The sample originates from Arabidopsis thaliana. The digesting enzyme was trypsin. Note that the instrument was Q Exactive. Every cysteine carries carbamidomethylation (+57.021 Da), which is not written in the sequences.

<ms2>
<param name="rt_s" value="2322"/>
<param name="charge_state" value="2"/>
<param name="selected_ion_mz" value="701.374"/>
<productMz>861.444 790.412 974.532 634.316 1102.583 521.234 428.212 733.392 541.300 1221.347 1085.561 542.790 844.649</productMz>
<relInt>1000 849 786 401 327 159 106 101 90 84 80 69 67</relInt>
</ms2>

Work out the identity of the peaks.
861.444 y9+; 790.412 y8+; 974.532 y10+; 634.316 y6+; 1102.583 y11+; 521.234 y5+; 428.212 b4+; 733.392 y7+; 541.300 b5+; 1085.561 y11-NH3+; 542.790 y11-H2O++

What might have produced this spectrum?
* DALQLAGVLSSDGR [0.99]

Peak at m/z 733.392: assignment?
The signal at m/z 733.392 is annotated y7+: the last 7 residues (VLSSDGR), charge 1+.

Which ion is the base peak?
For m/z 861.444, the assignment is y9+: the last 9 residues (AGVLSSDGR), charge 1+.

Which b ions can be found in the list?
b4 and b5.

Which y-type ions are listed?
y5, y6, y7, y8, y9, y10 and y11.